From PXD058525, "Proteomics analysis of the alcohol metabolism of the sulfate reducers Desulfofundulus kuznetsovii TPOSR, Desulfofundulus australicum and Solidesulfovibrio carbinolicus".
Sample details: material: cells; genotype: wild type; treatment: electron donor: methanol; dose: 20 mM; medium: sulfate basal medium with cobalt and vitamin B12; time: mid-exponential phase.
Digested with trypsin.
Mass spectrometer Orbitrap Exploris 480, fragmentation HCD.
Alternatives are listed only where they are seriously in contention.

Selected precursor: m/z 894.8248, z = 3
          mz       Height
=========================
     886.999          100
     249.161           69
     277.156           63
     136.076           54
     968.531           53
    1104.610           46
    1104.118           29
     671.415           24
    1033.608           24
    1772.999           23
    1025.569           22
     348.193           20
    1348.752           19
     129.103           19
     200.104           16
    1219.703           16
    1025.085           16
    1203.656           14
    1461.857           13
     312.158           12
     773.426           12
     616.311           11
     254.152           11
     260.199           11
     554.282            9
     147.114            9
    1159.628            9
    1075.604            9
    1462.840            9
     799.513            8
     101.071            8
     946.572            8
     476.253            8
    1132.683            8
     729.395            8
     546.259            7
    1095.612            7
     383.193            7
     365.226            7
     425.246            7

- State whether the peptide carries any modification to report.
  No modification to report.

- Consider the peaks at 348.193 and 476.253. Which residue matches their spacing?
  Peak-to-peak difference 128.060; matches glutamine (Q), residue mass 128.059.

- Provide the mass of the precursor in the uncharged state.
  (m/z − 1.00728) × 3 = 2681.453 Da.

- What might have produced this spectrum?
  1. YLAQGTLYPDVIESVSFKGPSAVIK (secure, 99%)

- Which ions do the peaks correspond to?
  101.071  immonium Q
129.103  y(1)-18
136.076  immonium Y
147.114  y(1)
200.104  int(AQ)
249.161  a(2)
260.199  y(2)
277.156  b(2)
312.158  int(PDV)
348.193  b(3)
476.253  b(4)
554.282  int(PDVIE)
616.311  b(6)-18
671.415  y(7)
729.395  b(7)-18
799.513  y(8)
886.999  y(17)(2+)
946.572  y(9)
968.531  y(18)(2+)
1025.085  y(19)(2+)
1033.608  y(10)
1075.604  y(20)(2+)
1095.612  y(21)-17(2+)
1104.118  y(21)(2+)
1104.610  y(21)(2+) M+1
1132.683  y(11)
1159.628  y(22)-17(2+)
1203.656  y(23)(2+)
1219.703  y(12)
1348.752  y(13)
1461.857  y(14)
1772.999  y(17)

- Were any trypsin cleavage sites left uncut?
  The number of missed sites is 1: after K18.